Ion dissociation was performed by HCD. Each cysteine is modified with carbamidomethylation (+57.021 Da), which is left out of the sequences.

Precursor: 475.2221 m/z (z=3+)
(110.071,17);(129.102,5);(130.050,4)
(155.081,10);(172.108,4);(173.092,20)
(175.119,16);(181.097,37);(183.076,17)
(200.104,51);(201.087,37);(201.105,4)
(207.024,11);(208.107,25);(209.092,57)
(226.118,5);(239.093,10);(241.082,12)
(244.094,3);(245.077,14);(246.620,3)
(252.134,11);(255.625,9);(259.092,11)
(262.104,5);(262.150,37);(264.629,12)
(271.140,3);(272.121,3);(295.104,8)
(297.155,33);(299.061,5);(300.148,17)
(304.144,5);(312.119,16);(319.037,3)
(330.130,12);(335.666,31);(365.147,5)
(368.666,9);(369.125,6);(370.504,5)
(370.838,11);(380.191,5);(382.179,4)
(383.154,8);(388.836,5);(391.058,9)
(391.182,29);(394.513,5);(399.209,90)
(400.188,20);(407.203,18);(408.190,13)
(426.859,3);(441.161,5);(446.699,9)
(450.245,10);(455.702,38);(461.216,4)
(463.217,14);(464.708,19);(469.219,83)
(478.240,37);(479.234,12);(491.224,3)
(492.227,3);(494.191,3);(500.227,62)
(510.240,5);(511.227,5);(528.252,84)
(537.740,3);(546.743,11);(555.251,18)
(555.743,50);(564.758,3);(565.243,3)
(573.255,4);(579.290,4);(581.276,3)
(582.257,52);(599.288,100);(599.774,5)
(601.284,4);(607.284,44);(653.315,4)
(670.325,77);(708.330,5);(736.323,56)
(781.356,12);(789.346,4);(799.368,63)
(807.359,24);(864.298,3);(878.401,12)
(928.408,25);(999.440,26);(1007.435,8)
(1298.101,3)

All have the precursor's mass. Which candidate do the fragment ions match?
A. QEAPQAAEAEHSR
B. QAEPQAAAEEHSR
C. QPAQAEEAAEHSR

Choice C, QPAQAEEAAEHSR. A count of matched b and y ions gives 9 for A, 8 for B and 18 for C.

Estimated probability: 99%
Peaks accounted for: {"Imm-H": 110.071, "int AQ-CO": 172.108, "int AE-CO": 173.092, "y1+": 175.119, "int AE-H2O": 183.076, "int AQ": 200.104, "int AE": 201.087, "b2-H2O+": 208.107, "b2-NH3+": 209.092, "b2+": 226.118, "int EE-H2O": 241.082, "y4-H2O++": 255.625, "int EE": 259.092, "y2+": 262.150, "y4++": 264.629, "int AQA": 271.140, "int EAA": 272.121, "b3+": 297.155, "y5++": 300.148, "int AEE-H2O": 312.119, "int AEE": 330.130, "y6++": 335.666, "y3-NH3+": 382.179, "y7-H2O++": 391.182, "y3+": 399.209, "y7++": 400.188, "b4-H2O+": 407.203, "b4-NH3+": 408.190, "y8-H2O++": 455.702, "y8++": 464.708, "p-H2O+++": 469.219, "b5-H2O+": 478.240, "y9-H2O++": 491.224, "y9++": 500.227, "y4-H2O+": 510.240, "y4-NH3+": 511.227, "y4+": 528.252, "y10-H2O++": 555.251, "y10-NH3++": 555.743, "y5-H2O+": 581.276, "y5-NH3+": 582.257, "y5+": 599.288, "y11++": 599.774, "b6-H2O+": 607.284, "y6+": 670.325, "b7-H2O+": 736.323, "y7-H2O+": 781.356, "y7+": 799.368, "b8-H2O+": 807.359, "b9-H2O+": 878.401, "y8+": 928.408, "y9+": 999.440, "b10-H2O+": 1007.435}